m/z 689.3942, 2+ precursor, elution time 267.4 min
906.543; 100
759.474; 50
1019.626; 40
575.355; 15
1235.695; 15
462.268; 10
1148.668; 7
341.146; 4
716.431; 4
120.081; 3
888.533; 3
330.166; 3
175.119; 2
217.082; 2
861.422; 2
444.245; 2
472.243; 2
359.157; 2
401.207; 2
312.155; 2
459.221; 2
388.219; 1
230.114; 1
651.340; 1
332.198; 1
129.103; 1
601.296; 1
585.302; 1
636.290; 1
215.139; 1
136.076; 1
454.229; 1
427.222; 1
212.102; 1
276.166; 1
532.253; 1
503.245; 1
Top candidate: AASELFALLSVTR [99%]
Chemical formula: C62H104N16O19
Intensity explained: 93%
Bonds covered: 9 of 12
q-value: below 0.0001
Taxon: Toxoplasma gondii
Neutral mass: 1376.774 Da
Peak assignments: 120.081 (Imm-F); 175.119 (y1); 212.102 (b3-H2O); 217.082 (internal SE); 230.114 (b3); 276.166 (y2); 312.155 (internal SEL-H2O); 330.166 (internal SEL); 332.198 (internal LFA); 341.146 (b4-H2O); 359.157 (b4); 444.245 (a5); 454.229 (b5-H2O); 462.268 (y4); 472.243 (b5); 575.355 (y5); 601.296 (b6-H2O); 759.474 (y7); 888.533 (y8-H2O); 906.543 (y8); 1019.626 (y9); 1148.668 (y10); 1235.695 (y11)

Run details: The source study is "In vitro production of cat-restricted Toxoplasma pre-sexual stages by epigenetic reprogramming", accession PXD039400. Organisms in this study: Homo sapiens and Toxoplasma gondii RH. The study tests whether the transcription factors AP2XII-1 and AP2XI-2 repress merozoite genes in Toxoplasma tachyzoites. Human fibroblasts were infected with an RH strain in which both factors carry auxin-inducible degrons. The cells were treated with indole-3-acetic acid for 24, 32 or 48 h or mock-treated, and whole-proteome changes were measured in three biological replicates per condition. Infected human fibroblasts were lysed in cell lysis buffer. Proteins were stacked on a NuPAGE gel and digested in-gel with trypsin. NanoLC-MS/MS used a 200 cm µPAC column, a 360-min gradient and a Q Exactive HF. The sample: strain: RH AP2XII-1 mAID / AP2XI-2 mAID; material: infected human foreskin fibroblast cells; genotype: AP2XII-1 and AP2XI-2 conditional double knockdown (auxin-inducible degron); treatment: indole-3-acetic acid (AP2 depletion); time: 48 h; medium: DMEM with 10% fetal bovine serum. Cleaved with trypsin. The mass spectrometer used for acquisition was Q Exactive HF.